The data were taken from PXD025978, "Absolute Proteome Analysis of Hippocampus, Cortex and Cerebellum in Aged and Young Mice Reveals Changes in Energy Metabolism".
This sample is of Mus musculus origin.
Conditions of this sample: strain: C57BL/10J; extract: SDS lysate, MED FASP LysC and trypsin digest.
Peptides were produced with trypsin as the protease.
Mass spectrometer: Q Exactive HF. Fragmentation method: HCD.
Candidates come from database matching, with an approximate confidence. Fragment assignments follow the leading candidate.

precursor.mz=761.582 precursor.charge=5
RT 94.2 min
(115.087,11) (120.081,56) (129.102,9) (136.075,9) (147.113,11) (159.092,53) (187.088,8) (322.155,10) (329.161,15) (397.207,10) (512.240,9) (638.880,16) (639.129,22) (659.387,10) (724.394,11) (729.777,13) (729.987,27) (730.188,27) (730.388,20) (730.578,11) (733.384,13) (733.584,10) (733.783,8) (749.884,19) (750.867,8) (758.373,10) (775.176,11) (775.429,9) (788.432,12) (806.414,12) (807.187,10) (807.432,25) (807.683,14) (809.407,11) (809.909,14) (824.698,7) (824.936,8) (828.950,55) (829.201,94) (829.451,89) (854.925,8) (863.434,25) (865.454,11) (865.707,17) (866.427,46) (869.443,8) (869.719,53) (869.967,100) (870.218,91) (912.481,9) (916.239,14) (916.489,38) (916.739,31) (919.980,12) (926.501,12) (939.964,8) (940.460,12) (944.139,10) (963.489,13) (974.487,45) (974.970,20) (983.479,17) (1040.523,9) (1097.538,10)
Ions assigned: y1 +K (147.113), y3 +YS (397.207), y4 +D (512.240), y6 +LV (724.394), y15 2+ (863.434), y16 2+ +L (919.980), y17 2+ +S (963.489), b5 (659.387), b6 +E (788.432), b8 +AD (974.487), b13 2+ (809.407), b14 2+ +N (866.427), b15 2+ +F (939.964), b16 2+ +S (983.479), b18 2+ +LN[Deamidated] (1097.538), b24 3+ (944.139), y1-H2O (129.102), y15-NH3 2+ (854.925), b16-NH3 2+ (974.970), immonium F (120.081), immonium Y (136.075), b13 2+ 13C (809.909), b15 2+ 13C (940.460)
Assignment: LRELFEADPERFNNFSLN[Deamidated]LNTNHGHILVDYSK
How sure: 0.40
Other possibilities: LRELFEADPERFNNFSLNLN[Deamidated]TNHGHILVDYSK, 0.25; LRELFEADPERFNNFSLNLNTN[Deamidated]HGHILVDYSK, 0.25
Positional isomers that this scan does not fully resolve.